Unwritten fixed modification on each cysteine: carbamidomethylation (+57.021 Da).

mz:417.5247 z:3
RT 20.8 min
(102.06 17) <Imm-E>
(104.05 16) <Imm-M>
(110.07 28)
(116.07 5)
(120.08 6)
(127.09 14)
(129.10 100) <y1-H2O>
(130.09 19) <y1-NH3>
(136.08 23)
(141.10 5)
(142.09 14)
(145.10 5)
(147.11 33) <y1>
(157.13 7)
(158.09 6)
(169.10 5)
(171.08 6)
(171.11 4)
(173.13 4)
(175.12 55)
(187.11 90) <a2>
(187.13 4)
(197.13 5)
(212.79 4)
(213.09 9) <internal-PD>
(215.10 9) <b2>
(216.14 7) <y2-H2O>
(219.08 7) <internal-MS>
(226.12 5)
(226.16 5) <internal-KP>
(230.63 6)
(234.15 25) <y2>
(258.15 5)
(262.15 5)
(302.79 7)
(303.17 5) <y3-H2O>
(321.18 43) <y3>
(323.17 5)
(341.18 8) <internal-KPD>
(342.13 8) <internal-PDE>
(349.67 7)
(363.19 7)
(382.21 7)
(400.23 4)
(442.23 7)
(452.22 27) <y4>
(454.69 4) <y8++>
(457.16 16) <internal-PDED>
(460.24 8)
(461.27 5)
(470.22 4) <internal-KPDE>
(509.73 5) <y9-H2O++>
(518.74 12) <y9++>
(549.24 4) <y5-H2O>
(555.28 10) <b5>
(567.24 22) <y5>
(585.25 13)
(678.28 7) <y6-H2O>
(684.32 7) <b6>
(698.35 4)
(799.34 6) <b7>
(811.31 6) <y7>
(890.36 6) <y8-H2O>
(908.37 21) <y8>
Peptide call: DVKPDEDMSSK (confident, 99%)
Elemental formula: C50H83N13O22S
Calculated monoisotopic mass: 1249.5496 Da
Mass error: +2.1 ppm
Intensity explained: 65%
Bond coverage: 9 of 10

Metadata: The study's record names Mus musculus and Rattus norvegicus. Proteolysis was carried out with trypsin. Fragmentation mode: HCD.